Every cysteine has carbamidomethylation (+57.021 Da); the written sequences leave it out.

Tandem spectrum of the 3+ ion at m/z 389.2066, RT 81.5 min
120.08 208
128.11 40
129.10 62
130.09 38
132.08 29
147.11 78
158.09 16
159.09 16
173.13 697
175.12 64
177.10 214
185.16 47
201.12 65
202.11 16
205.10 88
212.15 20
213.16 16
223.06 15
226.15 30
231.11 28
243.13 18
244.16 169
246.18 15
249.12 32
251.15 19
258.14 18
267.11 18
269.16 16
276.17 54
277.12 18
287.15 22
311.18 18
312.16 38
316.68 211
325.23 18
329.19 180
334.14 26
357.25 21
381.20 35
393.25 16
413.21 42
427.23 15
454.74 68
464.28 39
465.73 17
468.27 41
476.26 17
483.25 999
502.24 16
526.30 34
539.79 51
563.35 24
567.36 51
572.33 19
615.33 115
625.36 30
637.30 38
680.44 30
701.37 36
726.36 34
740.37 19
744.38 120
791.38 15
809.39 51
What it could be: {"SLGFEFRPGR": "99%"}
Mods: none
Intensity explained: 71%
Organism: Homo sapiens
Measured neutral mass: 1164.598 Da
Stretches of unproven order: F6-R7, P8-G9
Identified fragments:
120.08	F immonium
158.09	y1-NH3
173.13	a2
175.12	y1
177.10	internal-GF-CO
201.12	b2
205.10	internal-GF
249.12	internal-FE-CO
258.14	b3
277.12	internal-FE
311.18	y3-H2O
312.16	y3-NH3
316.68	y5 2+
329.19	y3
334.14	internal-GFE
381.20	y6 2+
454.74	y7 2+
468.27	y4-NH3
483.25	y8 2+
539.79	y9 2+
615.33	y5-NH3
744.38	y6-NH3

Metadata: The biological source of the sample is Homo sapiens. The method of fragmentation was HCD.